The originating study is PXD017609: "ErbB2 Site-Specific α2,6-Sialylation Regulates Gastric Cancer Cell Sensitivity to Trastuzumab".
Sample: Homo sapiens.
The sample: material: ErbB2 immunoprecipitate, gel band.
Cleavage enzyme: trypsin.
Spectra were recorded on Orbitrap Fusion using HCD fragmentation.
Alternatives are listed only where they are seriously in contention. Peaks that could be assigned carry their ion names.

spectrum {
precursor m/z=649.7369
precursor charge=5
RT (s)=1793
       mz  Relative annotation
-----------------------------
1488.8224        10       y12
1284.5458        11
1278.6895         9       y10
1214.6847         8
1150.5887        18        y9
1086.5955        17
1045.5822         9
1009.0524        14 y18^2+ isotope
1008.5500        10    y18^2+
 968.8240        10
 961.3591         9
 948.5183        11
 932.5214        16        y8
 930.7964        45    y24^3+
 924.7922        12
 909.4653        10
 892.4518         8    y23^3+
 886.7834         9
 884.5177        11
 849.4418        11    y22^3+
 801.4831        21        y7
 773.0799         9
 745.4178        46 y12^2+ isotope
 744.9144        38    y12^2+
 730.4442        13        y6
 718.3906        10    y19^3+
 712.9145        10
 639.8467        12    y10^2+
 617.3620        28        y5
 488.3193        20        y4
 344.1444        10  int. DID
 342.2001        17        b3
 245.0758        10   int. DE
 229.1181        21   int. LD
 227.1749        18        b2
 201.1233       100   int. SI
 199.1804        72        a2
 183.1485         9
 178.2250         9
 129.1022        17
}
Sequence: LLDIDETEYHADGGKVPIKW(+31.99)MALESILR
Est. probability: 90%
Theoretical neutral mass: 3243.6486 Da; Precursor error: -0.1 ppm; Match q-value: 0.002; From protein: Receptor tyrosine-protein kinase erbB-2 (ERBB2, P04626); Protein positions: 869-896; Protein's organism: Homo sapiens; Observed mass: 3243.648 Da; Residues whose order the peaks leave open: T7-Y9, A11-V16, P17-I18, S25-R28